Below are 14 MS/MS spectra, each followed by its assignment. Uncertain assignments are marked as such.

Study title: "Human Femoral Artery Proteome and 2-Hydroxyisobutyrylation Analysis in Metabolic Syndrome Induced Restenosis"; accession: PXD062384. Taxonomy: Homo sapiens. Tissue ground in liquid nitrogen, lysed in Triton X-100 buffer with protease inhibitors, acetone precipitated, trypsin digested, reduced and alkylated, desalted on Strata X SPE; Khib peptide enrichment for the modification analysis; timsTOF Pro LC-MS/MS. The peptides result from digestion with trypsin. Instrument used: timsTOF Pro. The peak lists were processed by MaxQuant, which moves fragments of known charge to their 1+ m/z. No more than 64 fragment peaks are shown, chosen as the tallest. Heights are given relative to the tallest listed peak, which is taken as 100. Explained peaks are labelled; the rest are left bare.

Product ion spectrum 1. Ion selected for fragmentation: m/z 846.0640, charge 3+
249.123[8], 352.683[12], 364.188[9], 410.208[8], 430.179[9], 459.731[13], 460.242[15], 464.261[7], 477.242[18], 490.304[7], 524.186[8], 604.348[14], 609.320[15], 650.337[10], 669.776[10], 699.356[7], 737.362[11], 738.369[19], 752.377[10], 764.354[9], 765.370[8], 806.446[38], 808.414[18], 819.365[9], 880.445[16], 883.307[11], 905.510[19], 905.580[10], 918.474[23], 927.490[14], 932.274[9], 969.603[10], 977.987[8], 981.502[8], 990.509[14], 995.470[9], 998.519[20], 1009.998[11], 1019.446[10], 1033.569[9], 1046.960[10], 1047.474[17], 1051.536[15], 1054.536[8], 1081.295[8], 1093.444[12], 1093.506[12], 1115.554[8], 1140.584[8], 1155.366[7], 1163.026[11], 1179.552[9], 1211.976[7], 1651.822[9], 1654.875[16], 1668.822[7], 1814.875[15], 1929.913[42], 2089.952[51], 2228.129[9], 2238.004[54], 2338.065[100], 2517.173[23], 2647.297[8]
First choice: none found
Observed mass: 2535.170 Da

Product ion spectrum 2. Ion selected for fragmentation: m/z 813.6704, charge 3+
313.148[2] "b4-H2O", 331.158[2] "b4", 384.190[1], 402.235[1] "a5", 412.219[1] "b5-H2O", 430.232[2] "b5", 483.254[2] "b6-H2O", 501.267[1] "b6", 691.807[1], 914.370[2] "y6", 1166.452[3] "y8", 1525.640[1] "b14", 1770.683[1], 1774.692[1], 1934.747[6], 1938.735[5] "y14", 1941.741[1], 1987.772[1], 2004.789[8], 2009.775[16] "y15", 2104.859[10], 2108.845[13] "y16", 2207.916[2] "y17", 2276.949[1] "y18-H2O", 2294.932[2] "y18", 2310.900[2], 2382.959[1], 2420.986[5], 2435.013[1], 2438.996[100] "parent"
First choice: GSSVVAYEGQSWHDYC(cam)FHC(cam)K with a sodium ion in place of a proton (+21.982 Da) (unlocalised)
Posterior probability: 0.40
Observed mass: 2437.989 Da

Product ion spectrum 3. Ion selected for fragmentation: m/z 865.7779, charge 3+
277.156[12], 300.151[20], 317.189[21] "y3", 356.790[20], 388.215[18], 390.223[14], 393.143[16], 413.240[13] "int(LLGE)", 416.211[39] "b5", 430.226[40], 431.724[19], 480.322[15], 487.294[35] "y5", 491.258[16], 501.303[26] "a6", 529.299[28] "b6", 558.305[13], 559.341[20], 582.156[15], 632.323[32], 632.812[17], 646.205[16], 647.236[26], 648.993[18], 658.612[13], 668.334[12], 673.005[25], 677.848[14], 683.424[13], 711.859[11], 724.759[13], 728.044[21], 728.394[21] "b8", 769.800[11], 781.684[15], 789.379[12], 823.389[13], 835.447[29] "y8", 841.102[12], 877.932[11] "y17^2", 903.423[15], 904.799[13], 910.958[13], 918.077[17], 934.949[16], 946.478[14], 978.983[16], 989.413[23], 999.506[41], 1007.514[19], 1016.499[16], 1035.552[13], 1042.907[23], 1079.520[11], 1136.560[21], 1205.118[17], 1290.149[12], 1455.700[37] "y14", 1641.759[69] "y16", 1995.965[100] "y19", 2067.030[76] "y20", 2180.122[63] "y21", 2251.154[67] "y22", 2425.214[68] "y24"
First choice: AVSSAIAQLLGEVAQGNENYAGIAAR plus a sodium ion in place of a proton (+21.982 Da), site not determined
Posterior probability: 0.40
Observed mass: 2594.312 Da

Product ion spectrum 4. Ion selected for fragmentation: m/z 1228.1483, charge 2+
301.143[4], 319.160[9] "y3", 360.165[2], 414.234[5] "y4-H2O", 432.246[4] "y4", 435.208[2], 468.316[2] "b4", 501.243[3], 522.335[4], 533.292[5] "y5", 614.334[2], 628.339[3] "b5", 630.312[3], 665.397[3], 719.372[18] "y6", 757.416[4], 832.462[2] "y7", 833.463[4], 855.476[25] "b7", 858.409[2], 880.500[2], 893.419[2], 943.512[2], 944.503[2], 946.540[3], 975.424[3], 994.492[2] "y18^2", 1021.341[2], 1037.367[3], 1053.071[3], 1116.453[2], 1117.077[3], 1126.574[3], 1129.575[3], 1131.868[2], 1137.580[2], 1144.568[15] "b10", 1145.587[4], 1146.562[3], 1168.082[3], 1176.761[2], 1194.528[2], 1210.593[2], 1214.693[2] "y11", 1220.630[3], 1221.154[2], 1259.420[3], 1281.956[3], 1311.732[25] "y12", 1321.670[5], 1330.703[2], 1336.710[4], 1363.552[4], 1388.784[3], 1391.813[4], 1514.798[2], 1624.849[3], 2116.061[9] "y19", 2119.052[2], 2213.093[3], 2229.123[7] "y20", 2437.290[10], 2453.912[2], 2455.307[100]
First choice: LLLQC(cam)QVSSDPPATIIWTLN(deam)GK
Posterior probability: 0.50
Observed mass: 2454.282 Da

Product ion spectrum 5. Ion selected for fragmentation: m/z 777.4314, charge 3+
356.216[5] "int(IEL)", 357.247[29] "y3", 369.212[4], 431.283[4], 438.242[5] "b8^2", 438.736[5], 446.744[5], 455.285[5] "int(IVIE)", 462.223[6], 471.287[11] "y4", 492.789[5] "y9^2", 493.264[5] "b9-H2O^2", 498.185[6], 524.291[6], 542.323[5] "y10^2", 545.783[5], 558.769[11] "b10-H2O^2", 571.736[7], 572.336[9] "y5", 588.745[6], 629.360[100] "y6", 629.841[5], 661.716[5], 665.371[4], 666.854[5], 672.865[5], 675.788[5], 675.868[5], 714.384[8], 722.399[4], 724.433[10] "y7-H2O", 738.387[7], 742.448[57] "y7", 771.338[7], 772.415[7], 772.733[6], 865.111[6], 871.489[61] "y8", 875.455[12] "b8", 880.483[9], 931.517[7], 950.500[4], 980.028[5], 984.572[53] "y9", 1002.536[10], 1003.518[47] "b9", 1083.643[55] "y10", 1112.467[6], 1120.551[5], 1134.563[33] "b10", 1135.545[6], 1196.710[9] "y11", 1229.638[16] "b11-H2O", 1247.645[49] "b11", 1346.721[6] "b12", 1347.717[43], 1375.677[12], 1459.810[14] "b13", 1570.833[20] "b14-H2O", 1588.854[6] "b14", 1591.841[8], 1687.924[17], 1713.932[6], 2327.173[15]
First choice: KVTFN(deam)GLNQMIVIELGTNPLK
Posterior probability: 0.70
Alternative assignments: KVTFNGLN(deam)QMIVIELGTNPLK 0.25
Taxon: Homo sapiens
Observed mass: 2329.272 Da

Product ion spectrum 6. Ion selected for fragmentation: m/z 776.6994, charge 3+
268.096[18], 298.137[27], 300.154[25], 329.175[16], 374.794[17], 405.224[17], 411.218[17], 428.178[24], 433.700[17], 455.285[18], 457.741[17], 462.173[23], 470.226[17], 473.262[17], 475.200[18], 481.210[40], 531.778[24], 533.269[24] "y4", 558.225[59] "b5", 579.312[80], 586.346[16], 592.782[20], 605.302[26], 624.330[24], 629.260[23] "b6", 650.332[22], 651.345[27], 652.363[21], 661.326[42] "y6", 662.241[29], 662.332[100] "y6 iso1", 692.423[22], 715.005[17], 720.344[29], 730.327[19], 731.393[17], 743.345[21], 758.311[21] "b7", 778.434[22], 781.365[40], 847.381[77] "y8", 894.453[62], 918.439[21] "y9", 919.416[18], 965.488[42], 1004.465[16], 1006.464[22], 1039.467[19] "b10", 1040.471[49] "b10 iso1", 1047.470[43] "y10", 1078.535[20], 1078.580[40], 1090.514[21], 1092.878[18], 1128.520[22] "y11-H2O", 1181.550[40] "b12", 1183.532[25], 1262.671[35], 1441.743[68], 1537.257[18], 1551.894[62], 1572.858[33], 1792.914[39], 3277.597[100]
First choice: MEAEPAEPLAAAVEAAN(deam)GAEQTR isolated at M+1
Posterior probability: 0.75
Observed mass: 2327.076 Da (M+1 peak)

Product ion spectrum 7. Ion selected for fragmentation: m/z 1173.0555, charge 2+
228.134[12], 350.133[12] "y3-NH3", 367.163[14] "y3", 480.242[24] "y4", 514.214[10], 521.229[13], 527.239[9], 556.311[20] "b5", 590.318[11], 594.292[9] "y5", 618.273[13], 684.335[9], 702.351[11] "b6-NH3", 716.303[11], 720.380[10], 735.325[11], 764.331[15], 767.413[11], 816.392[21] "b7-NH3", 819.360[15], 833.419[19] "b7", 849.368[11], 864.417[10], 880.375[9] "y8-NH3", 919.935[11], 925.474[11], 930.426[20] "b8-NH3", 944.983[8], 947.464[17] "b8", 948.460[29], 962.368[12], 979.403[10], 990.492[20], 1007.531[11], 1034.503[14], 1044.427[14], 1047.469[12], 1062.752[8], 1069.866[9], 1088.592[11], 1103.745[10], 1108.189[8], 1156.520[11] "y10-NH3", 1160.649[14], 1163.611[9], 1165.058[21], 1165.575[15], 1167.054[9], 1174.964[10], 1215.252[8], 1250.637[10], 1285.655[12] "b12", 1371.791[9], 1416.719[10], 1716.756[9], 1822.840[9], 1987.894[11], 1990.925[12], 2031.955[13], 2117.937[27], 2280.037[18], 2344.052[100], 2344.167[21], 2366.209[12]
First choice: VITNQYNNPAGLYSSENISNF
Posterior probability: 0.90
Elemental formula: C103H153N27O36
Precursor error: -0.3 ppm
Cleavages seen: 7 of 20
Taxon: Homo sapiens
Observed mass: 2344.096 Da
Order not fixed by the main ion series: V1-Q5, Y6-N7, P9-L12, Y13-E16, S19-F21

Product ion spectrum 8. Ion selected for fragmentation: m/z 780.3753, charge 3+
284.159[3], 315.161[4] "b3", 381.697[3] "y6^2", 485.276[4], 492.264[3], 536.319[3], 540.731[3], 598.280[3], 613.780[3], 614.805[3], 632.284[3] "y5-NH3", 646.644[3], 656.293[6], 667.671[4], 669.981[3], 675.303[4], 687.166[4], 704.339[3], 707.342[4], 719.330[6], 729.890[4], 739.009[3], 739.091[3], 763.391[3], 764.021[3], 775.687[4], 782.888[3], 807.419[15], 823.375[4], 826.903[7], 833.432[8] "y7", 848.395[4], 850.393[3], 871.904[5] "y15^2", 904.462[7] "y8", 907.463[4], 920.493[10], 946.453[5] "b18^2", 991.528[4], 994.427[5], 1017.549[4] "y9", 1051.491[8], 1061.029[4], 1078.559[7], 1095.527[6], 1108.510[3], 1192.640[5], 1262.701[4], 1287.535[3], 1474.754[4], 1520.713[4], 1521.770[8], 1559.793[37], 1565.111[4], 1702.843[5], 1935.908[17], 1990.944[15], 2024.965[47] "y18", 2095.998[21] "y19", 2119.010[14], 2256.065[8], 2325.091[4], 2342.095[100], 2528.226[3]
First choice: DKAPGQLEC(cam)ETAIAALNSC(cam)LR and a sodium ion in place of a proton (+21.982 Da), position not fixed by the fragments
Posterior probability: 0.35
Observed mass: 2338.104 Da

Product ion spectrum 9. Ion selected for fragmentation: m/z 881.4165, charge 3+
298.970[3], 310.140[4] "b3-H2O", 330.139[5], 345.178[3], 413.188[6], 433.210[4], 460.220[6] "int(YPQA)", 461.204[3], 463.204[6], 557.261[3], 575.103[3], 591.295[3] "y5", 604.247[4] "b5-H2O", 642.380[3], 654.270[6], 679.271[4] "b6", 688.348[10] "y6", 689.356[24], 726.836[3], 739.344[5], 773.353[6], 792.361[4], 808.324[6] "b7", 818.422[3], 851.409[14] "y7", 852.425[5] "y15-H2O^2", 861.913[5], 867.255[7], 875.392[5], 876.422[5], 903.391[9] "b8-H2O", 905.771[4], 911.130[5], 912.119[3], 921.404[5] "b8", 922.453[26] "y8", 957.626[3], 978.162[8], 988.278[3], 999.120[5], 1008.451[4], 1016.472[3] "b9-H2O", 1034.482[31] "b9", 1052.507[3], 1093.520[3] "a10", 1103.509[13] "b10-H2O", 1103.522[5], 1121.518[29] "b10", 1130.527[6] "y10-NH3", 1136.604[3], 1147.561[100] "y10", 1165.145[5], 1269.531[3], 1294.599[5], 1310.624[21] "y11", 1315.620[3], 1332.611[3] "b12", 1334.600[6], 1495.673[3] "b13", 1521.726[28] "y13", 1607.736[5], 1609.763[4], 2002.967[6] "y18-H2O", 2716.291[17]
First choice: EPTMYGEILSPNYPQAYPSEVEK
Posterior probability: 0.99
Elemental formula: C119H176N26O40S
Precursor error: +0.7 ppm
Cleavages seen: 11 of 22
Taxon: Homo sapiens
Observed mass: 2641.228 Da
Order not fixed by the main ion series: E1-G6, P11-N12, P14-Q15, S19-K23

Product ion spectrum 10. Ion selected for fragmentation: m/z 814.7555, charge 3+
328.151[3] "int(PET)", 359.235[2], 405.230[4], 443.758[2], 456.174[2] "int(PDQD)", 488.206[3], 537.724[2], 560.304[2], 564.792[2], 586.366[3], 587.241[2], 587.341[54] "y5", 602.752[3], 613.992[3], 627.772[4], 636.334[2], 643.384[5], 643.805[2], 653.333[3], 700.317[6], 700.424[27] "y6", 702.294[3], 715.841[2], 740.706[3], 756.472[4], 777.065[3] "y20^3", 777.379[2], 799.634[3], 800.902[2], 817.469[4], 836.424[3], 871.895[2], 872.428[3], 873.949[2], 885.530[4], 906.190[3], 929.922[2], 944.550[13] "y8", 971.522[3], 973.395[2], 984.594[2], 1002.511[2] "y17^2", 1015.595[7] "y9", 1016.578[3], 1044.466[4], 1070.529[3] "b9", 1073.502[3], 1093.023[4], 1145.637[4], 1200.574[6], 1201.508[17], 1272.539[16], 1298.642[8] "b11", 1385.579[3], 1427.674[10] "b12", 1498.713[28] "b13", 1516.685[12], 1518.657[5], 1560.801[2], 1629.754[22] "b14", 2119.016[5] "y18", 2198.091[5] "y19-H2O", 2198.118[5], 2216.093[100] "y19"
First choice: ILPDQDKMEEVEAMLLPETLK
Posterior probability: 0.99
Elemental formula: C107H180N24O36S2
Precursor error: +0.5 ppm
Cleavages seen: 11 of 20
Taxon: Homo sapiens
Observed mass: 2441.245 Da
Order not fixed by the main ion series: Q5-E9, E10-V11, P17-K21

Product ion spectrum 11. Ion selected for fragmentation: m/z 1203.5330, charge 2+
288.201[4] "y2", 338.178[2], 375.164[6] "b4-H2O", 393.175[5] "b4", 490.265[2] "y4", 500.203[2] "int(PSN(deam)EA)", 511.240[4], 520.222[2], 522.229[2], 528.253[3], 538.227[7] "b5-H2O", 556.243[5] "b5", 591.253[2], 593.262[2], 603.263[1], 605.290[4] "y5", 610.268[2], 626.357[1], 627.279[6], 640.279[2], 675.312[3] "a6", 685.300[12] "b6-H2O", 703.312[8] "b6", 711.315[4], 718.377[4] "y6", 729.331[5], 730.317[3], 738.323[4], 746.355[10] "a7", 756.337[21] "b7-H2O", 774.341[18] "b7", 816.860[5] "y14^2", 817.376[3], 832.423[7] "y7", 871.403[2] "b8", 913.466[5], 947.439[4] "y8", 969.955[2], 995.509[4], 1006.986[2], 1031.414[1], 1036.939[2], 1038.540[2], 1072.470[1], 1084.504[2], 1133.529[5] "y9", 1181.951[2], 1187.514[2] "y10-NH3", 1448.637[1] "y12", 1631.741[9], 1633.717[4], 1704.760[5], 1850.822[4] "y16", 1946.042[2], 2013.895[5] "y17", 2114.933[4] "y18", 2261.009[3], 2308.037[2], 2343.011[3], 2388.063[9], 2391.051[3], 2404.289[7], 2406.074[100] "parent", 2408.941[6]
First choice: GSFTYFAPSN(deam)EAWDNLDSDIR
Posterior probability: 0.85
Elemental formula: C107H148N26O38
Precursor error: +2.8 ppm
Cleavages seen: 14 of 20
Taxon: Homo sapiens
Observed mass: 2405.051 Da
Order not fixed by the main ion series: G1-F3, N10-A12, S18-D19, I20-R21

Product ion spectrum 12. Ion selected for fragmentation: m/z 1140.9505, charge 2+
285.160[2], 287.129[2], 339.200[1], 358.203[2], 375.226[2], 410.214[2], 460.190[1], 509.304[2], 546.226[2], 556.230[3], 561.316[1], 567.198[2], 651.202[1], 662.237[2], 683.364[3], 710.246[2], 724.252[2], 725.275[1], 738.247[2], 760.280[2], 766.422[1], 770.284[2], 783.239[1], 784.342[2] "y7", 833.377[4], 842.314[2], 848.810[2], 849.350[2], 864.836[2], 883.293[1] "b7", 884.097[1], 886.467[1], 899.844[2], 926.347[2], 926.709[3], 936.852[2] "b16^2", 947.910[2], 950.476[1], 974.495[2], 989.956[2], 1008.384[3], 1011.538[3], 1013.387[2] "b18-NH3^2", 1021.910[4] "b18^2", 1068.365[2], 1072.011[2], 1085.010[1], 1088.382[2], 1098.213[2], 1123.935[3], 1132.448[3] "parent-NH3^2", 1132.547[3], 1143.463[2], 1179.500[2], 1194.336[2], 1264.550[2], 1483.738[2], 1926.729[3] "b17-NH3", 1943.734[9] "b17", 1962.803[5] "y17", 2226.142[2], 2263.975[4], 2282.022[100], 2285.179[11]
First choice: GC(cam)TPC(cam)FC(cam)FGHSSVC(cam)TNAVGY
Posterior probability: 0.75
Observed mass: 2279.886 Da

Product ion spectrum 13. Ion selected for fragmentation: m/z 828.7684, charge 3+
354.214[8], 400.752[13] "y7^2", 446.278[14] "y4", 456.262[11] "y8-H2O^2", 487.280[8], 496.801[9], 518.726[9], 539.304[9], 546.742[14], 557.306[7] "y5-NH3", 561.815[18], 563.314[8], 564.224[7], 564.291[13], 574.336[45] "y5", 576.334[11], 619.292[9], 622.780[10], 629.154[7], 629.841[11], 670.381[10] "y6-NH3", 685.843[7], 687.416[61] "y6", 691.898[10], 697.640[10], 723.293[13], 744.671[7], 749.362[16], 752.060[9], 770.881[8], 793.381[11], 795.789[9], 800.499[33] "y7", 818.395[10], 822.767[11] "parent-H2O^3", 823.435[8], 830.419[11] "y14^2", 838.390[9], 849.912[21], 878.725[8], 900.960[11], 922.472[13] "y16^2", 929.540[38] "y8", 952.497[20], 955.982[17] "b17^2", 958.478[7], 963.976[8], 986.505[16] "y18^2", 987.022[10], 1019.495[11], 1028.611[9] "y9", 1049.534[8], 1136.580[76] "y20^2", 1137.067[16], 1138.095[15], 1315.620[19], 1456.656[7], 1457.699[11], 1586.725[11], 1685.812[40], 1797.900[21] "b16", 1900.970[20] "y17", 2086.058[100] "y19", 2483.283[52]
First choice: LVWNAGALHYSDEVEIIQGLTR
Posterior probability: 0.99
Elemental formula: C112H174N30O34
Precursor error: +1.0 ppm
Cleavages seen: 12 of 21
Taxon: Homo sapiens
Observed mass: 2483.283 Da
Order not fixed by the main ion series: L1-V2, A7-L8, H9-E13, G19-R22

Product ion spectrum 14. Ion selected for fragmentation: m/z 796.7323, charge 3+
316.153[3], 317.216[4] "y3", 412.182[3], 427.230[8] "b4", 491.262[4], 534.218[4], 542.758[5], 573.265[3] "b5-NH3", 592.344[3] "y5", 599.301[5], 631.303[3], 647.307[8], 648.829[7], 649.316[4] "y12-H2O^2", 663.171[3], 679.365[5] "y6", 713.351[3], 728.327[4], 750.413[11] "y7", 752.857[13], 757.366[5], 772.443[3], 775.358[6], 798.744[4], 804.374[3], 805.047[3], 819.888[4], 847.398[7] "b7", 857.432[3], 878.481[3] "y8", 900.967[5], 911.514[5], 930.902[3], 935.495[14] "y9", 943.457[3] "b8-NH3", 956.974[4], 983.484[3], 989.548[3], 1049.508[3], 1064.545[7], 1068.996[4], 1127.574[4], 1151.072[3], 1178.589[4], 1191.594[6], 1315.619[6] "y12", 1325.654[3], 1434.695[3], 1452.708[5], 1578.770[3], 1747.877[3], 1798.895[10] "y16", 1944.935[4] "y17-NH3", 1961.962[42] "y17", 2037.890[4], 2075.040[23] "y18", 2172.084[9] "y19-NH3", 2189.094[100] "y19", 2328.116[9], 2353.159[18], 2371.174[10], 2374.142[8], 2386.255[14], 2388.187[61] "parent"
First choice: AQNLYQELLTQEGQASFQGLK + a sodium ion in place of a proton (+21.982 Da) (site open)
Posterior probability: 0.90
Taxon: Homo sapiens
Observed mass: 2387.175 Da